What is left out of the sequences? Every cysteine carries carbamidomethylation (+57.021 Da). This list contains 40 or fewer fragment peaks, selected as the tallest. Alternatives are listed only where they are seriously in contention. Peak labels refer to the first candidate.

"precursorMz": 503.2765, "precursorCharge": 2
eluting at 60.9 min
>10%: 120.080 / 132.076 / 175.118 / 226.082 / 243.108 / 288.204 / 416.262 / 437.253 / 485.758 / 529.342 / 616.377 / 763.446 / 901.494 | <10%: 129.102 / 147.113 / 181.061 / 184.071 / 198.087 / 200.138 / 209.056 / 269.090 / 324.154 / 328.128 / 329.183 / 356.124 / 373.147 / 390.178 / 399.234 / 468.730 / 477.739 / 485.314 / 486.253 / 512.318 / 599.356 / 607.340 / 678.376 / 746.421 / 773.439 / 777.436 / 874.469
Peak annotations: 175.12 [y1 +R], 416.26 [y3 +IQ], 529.34 [y4 +L], 616.38 [y5 +S], 763.45 [y6 +F], 243.11 [b3 +GGQ], 390.18 [b4 +F], 399.23 [y3-NH3], 512.32 [y4-NH3], 599.36 [y5-NH3], 746.42 [y6-NH3], 874.47 [y7-NH3], 437.25 [y7-H2O++], 226.08 [b3-NH3], 373.15 [b4-NH3], 120.08 [imm. F]
Best candidate: GGQFSLIQR (55%) / GQGFSLIQR (15%) / another sequence or form (30%)
Two adjacent residues could be the other way round.

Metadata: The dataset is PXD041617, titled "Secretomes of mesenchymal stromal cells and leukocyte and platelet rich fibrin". The sample comes from Homo sapiens. Sample conditions: material: L-PRF conditioned medium; extract: conditioned medium, 3 kDa ultrafiltration. The protein sample was treated with trypsin for digestion. How were the spectra acquired? On LTQ Orbitrap Elite, using HCD.